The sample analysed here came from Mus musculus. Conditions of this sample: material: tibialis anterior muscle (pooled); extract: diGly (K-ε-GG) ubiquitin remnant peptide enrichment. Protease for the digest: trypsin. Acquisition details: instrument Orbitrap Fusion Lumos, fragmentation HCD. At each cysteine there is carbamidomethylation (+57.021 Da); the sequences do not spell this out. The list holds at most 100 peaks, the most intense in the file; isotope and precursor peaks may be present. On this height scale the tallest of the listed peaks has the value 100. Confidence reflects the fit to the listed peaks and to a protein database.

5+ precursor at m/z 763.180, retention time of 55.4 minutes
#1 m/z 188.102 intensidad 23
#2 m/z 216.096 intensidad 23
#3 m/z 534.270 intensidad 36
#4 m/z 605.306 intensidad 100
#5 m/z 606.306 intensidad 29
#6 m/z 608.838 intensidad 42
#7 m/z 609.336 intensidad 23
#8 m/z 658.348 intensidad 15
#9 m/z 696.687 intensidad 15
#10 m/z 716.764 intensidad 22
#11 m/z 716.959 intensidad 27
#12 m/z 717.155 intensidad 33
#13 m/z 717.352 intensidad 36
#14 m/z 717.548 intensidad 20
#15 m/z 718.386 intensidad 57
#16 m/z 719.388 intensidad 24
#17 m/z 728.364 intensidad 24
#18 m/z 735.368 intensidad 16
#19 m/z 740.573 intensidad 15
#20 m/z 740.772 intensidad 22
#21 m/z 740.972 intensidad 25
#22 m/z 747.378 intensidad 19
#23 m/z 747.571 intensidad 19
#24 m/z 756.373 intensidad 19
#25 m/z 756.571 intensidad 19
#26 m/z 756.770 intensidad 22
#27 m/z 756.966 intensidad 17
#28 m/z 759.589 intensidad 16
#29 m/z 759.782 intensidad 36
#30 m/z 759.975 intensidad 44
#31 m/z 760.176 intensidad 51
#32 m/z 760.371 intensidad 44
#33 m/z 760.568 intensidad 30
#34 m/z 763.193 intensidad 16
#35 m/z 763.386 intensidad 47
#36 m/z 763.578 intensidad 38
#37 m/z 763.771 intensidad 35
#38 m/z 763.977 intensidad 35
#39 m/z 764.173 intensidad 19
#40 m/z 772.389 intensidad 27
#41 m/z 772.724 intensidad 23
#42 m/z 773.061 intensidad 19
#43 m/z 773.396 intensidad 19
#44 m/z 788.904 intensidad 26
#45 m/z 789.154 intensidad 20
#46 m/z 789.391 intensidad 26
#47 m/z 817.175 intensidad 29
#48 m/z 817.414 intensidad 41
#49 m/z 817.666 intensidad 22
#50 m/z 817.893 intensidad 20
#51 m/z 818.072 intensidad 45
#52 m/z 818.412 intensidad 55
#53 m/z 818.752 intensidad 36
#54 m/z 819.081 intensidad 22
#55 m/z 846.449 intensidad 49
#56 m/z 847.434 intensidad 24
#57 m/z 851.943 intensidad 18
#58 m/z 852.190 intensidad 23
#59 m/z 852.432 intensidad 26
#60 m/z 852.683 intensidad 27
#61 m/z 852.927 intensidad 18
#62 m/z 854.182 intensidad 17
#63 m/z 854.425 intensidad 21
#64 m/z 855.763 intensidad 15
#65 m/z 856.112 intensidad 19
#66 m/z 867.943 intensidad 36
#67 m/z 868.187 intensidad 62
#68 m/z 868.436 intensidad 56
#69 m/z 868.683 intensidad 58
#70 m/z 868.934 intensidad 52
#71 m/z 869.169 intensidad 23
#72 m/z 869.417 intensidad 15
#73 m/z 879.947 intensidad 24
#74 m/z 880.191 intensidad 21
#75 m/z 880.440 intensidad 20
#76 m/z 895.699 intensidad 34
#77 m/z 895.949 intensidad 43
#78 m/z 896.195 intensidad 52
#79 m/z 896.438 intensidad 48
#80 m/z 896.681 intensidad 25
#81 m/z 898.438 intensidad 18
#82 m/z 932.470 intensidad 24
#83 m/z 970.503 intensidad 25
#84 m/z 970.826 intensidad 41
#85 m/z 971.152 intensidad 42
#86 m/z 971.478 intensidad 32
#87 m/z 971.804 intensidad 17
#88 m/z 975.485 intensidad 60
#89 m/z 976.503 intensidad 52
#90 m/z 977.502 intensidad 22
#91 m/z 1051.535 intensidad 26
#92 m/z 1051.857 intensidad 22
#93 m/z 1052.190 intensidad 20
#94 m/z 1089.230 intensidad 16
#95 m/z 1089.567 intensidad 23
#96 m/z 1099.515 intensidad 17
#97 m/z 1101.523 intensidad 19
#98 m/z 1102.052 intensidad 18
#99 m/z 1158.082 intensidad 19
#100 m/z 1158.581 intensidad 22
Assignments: 534.270 y4, 605.306 y5 +A, 718.386 y6 +L, 846.449 y7 +Q, 975.485 y8 +E, 608.838 y10 2+ +LK, 1101.523 y19 2+, 1158.082 y20 2+ +L, 772.389 y20 3+, 818.072 y21 3+ +H, 855.763 y22 3+ +L, 970.503 y25 3+ +DTQ, 216.096 b2 +NT, 789.391 b20 3+, 854.425 b14-H2O 2+, 188.102 a2, 759.589 p-H2O 5+, 759.782 p-NH3 5+, 606.306 y5 isotope, 609.336 y10 2+ isotope, 719.388 y6 isotope, 772.724 y20 3+ isotope, 773.061 y20 3+ 2nd isotope, 773.396 y20 3+ 3rd isotope, 818.412 y21 3+ isotope, 818.752 y21 3+ 2nd isotope, 819.081 y21 3+ 3rd isotope, 1158.581 y20 2+ isotope
ID: NTQGM[Oxidation]LK[GG]DTQLHLDDALRGQDDLKEQLAMVER [near certain]
Modified residues: oxidation on M5 and a diglycine remnant of ubiquitin on K7 | Formula: C157H263N49O57S2 | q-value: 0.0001 | Source protein: Myosin-4 (Myh4, Q5SX39) | Location: 1649-1680 | Measured neutral mass: 3810.864 Da